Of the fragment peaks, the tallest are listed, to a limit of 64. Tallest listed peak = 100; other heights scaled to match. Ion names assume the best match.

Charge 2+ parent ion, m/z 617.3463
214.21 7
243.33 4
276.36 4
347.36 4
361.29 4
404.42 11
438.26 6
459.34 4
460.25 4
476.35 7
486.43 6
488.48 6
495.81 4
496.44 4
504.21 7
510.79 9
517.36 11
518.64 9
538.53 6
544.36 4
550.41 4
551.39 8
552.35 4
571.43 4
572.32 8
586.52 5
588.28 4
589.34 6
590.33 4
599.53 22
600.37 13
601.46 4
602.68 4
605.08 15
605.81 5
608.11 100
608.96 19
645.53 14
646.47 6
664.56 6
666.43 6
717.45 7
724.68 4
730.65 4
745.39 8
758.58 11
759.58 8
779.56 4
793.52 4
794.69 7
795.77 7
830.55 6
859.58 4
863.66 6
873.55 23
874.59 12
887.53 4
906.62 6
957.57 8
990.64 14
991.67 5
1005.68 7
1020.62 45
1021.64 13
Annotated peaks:
347.36  y3 +SIK
404.42  y4 +G
517.36  y5 +L
645.53  y6 +Q
758.58  y7 +I
873.55  y8 +D
1020.62  y9 +F
510.79  y9^2
214.21  b2 +VN
361.29  b3 +F
476.35  b4 +D
589.34  b5 +I
717.45  b6 +Q
830.55  b7 +L
887.53  b8 +G
243.33  y2-NH3
459.34  b4-NH3
571.43  b5-H2O
572.32  b5-NH3
957.57  b9-NH3
859.58  a8
608.11  p-H2O^2
646.47  y6 iso1
874.59  y8 iso1
1021.64  y9 iso1
Candidate: VNFDIQLGSIK - 99%
Mods: none
Chemical formula: C56H92N14O17
Intensity explained: 55%
Bonds covered: 7 of 10
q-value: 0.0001
Order not shown by the fragments: V1-N2, S9-K11

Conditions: The study covers Bathymodiolus thermophilus and Bathymodiolus azoricus. Conditions of this sample: material: gill tissue. The digestion used trypsin. Expect fragment mass errors of up to 0.5 m/z.